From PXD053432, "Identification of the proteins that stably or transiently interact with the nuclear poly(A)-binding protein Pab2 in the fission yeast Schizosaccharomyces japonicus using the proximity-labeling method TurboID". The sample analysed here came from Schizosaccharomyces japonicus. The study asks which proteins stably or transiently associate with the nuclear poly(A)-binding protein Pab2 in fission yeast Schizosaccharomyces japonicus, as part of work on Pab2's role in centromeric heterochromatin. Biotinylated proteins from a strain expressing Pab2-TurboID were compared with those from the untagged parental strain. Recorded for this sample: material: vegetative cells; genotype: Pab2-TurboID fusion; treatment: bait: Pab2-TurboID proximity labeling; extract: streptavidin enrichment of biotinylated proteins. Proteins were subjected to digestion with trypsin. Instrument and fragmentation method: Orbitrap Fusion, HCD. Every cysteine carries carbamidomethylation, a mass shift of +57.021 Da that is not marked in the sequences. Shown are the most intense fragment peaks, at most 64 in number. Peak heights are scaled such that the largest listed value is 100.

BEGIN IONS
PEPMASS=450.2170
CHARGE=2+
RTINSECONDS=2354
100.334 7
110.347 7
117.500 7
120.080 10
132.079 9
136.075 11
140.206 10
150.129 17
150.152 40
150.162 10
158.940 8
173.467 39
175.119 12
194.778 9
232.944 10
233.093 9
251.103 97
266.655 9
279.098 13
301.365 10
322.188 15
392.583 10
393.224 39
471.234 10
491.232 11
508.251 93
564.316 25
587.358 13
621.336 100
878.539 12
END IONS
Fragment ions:
mz,ion
120.080,immonium F
136.075,immonium Y
175.119,y1
251.103,a2
279.098,b2
322.188,y2
393.224,y3
508.251,y4
621.336,y5
First choice: DYIDAFR
Match probability: 0.99
Molecular formula: C41H58N10O13
Precursor mass error: +1.1 ppm
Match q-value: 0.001
Protein: Aspartate--tRNA ligase, cytoplasmic (drs1, B6K008)
Protein positions: 532-538
Observed mass: 898.419 Da
Order not fixed by the main ion series: D1-Y2